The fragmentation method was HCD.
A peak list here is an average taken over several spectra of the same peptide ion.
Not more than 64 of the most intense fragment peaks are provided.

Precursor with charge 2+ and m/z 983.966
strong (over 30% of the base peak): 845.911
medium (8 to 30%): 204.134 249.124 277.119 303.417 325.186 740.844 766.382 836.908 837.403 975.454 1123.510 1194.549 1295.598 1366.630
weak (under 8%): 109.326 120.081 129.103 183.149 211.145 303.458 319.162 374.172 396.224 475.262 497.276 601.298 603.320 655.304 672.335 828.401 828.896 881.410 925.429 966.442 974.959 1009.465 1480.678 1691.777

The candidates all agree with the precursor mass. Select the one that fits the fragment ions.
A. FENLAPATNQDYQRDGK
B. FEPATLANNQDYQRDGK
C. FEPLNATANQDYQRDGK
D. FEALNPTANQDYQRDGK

It's C: FEPLNATANQDYQRDGK.

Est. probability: 99%
Identified fragments: 204.134 y2, 319.162 y3, 475.262 y4, 603.320 y5, 766.382 y6, 881.410 y7, 1009.465 y8, 1123.510 y9, 1194.549 y10, 1295.598 y11, 1366.630 y12, 1480.678 y13, 740.844 y13 2+, 845.911 y15 2+, 277.119 b2, 374.172 b3, 601.298 b5, 672.335 b6, 129.103 y1-H2O, 836.908 y15-H2O 2+, 837.403 y15-NH3 2+, 655.304 b6-NH3, 249.124 a2, 974.959 parent-H2O 2+, 975.454 parent-NH3 2+, 183.149 int(PL-CO), 211.145 int(PL), 325.186 int(PLN), 396.224 int(PLNA), 497.276 int(PLNAT), 120.081 imm(F)